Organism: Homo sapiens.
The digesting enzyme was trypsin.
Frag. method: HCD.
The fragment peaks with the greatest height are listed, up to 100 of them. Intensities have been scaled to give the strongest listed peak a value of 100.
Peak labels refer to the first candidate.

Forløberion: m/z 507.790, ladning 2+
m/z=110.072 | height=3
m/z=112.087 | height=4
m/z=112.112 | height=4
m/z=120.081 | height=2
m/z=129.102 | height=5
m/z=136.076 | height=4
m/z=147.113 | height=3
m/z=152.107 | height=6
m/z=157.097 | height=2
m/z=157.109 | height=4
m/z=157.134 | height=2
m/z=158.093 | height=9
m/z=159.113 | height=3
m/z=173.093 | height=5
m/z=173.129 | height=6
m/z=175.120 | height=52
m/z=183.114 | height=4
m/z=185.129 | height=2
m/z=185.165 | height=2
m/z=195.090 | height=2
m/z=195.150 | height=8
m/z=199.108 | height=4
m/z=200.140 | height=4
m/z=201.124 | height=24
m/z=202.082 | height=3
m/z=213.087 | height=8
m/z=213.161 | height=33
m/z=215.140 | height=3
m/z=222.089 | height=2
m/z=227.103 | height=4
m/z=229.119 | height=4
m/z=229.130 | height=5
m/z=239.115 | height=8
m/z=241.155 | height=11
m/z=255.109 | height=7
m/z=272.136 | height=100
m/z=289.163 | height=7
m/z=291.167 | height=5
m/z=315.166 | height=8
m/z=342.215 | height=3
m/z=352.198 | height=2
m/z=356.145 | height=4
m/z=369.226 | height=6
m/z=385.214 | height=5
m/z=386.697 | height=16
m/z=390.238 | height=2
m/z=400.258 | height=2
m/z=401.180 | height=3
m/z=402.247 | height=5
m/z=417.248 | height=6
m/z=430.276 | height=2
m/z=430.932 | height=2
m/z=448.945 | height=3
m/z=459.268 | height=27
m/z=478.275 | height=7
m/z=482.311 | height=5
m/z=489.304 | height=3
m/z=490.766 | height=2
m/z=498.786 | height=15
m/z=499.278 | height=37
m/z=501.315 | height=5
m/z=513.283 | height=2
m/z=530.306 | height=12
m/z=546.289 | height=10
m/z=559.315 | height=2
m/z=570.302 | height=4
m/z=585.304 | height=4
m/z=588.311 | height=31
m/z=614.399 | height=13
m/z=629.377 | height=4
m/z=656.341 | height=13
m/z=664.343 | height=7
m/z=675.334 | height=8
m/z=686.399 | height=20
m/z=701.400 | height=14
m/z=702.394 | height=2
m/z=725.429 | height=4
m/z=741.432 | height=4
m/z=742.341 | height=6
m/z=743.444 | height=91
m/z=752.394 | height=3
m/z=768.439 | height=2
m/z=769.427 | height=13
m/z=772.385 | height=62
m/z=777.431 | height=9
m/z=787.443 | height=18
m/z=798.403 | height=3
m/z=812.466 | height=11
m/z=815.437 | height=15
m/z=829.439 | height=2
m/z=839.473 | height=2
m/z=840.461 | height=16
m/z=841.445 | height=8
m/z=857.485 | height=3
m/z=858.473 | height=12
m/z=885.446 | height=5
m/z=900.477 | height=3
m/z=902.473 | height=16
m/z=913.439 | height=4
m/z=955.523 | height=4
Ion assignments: y1 +R (175.120) | y4 +ALA (430.276) | y5 +A (501.315) | y6 +L (614.399) | y7 +E (743.444) | y8 +N(deam) (858.473) | b2 +RN(deam) (272.136) | b3 +E (401.180) | b5 +LA (585.304) | b6 +A (656.341) | b7 +L (769.427) | b7(2+) (385.214) | b8 +A (840.461) | y1-H2O (157.109) | y1-NH3 (158.093) | y2-NH3 (229.130) | y3-NH3 (342.215) | y7-H2O (725.429) | y8-NH3 (841.445) | b2-NH3 (255.109) | b7-NH3 (752.394) | a7 (741.432) | a8 (812.466) | precursor-H2O(2+) (498.786) | precursor-NH3(2+) (499.278) | LA-CO internal (157.134) | LA internal (185.129) | imm R-NH3 (112.087)
Sequence: RN(deam)ELAALAR - very high
Modified residues: deamidation on N2; Elemental formula: C42H75N15O14; Source protein: Podocan (PODN, Q7Z5L7); Protein positions: 460-468; Species: Homo sapiens; Precursor neutral mass: 1013.565 Da; Order not fixed by the main ion series: none